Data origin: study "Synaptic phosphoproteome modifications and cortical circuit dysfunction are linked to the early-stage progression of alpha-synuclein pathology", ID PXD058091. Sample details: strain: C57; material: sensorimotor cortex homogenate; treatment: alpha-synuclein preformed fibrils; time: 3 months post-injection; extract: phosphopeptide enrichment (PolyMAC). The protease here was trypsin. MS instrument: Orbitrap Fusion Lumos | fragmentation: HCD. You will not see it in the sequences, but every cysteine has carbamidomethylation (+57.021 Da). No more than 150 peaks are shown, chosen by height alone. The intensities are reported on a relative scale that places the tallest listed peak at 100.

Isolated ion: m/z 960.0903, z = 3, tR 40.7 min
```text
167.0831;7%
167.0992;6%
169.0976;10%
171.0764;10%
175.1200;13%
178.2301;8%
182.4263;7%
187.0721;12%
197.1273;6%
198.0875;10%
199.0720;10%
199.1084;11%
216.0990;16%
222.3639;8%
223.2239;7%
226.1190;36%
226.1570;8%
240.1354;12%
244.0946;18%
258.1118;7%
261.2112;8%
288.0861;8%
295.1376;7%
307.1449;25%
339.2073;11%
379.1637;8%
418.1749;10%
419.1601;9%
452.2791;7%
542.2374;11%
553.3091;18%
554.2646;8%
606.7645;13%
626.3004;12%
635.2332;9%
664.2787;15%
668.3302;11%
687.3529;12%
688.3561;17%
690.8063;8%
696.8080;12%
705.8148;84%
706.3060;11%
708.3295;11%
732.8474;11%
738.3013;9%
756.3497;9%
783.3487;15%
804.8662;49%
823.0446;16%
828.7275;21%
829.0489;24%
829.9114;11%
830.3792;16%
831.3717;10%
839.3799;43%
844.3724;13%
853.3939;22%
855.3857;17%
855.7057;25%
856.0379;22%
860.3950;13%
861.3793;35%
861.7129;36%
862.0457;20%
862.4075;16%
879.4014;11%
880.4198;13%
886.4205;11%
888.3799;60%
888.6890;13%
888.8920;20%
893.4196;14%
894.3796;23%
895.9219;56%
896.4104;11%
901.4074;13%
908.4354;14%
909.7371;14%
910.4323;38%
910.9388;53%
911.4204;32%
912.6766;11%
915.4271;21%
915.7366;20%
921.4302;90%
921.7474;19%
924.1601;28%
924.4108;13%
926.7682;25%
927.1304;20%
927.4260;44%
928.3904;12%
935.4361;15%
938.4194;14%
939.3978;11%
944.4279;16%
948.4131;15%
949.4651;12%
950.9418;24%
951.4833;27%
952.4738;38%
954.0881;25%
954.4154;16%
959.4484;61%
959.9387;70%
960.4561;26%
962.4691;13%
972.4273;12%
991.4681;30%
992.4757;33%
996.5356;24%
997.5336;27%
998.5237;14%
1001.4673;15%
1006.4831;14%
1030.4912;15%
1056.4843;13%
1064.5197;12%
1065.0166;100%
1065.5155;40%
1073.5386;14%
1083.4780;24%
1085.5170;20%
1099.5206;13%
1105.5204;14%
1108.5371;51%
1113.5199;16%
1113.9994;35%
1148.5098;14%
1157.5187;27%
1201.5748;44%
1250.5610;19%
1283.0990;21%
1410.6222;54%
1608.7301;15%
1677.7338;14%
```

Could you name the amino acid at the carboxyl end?
Lysine (K).

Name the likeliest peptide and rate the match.
QSYGESPQLLS[+79.9663]PTPTEGDQDDRSYK (0.99)

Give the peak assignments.
- int GE, 187.07
- b2-H2O, 198.09
- b2-NH3, 199.07
- y3^2+, 199.11
- b2, 216.10
- int PQ, 226.12
- int DQ, 244.09
- int PQL, 339.21
- b3, 379.16
- b4-H2O, 418.17
- b4-NH3, 419.16
- y9^2+, 542.24
- y4, 553.31
- y10^2+, 606.76
- b6-NH3, 635.23
- y5, 668.33
- y12-H2O^2+, 696.81
- y12^2+, 705.81
- y13^2+, 756.35
- y14^2+, 804.87
- y15-H3PO4^2+, 839.38
- y7-H2O, 893.42
- y16-H3PO4^2+, 895.92
- y7, 911.42
- parent-H3PO4^3+, 927.43
- y17-H3PO4^2+, 952.47
- parent-H2O^3+, 954.09
- parent-H2O^3+ iso1, 954.42
- y18-H2O^2+, 1056.48
- y19-H3PO4^2+, 1065.02
- y19-H3PO4^2+ iso1, 1065.52
- y9, 1083.48
- b10-H2O, 1085.52
- y20-H3PO4^2+, 1108.54
- y19^2+, 1114.00
- y20-H2O^2+, 1148.51
- y20^2+, 1157.52
- y22-H3PO4^2+, 1201.57
- y22^2+, 1250.56
- y23-H3PO4^2+, 1283.10
- y12, 1410.62
- y14, 1608.73
- y15-H3PO4, 1677.73

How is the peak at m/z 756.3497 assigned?
That's y13^2+ at m/z 756.3497, in other words the last 13 residues (TPTEGDQDDRSYK), charge 2+.

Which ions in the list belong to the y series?
y3, y4, y5, y7, y9, y10, y12, y13, y14, y19, y20 and y22.